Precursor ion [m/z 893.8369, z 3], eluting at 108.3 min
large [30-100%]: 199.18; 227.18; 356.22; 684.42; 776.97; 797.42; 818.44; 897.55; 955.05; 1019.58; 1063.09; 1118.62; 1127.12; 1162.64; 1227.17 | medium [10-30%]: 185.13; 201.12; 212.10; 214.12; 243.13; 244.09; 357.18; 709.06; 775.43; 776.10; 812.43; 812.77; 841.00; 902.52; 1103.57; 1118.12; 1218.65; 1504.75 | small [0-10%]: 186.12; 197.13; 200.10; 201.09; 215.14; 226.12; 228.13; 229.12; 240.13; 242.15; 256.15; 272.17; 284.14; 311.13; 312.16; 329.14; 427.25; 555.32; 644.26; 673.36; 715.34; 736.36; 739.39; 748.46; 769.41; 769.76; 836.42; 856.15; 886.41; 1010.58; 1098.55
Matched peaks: internal AI (185.13) | internal GK (186.12) | a2 (199.18) | internal AQ (200.10) | internal EA (201.09) | internal VT (201.12) | internal IE-CO (215.14) | b2 (227.18) | internal DL (229.12) | internal LQ (242.15) | internal IE (243.13) | internal EAQ-H2O (311.13) | internal EAQ (329.14) | b3 (356.22) | internal DLQ (357.18) | b4 (427.25) | b5 (555.32) | y12^2+ (684.42) | y13^2+ (748.46) | y21^3+ (775.43) | y14^2+ (776.97) | y22^3+ (818.44) | y15^2+ (841.00) | y23^3+ (856.15) | b8 (886.41) | y16^2+ (897.55) | y17^2+ (955.05) | y18-H2O^2+ (1010.58) | y18^2+ (1019.58) | y19^2+ (1063.09) | y20-H2O^2+ (1118.12) | y20-NH3^2+ (1118.62) | y20^2+ (1127.12) | y21^2+ (1162.64) | y22-NH3^2+ (1218.65) | y22^2+ (1227.17)
Ranking:
1. IIEAQSEDLQGKPEAIIEK(me3)IVTGR	very weak, 30%
Observed mass: 2678.489 Da

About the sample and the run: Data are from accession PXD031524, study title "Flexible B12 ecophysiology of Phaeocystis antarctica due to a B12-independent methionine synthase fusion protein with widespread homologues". The sample originates from Phaeocystis antarctica. Protein cleavage by trypsin. Data were collected on Q Exactive.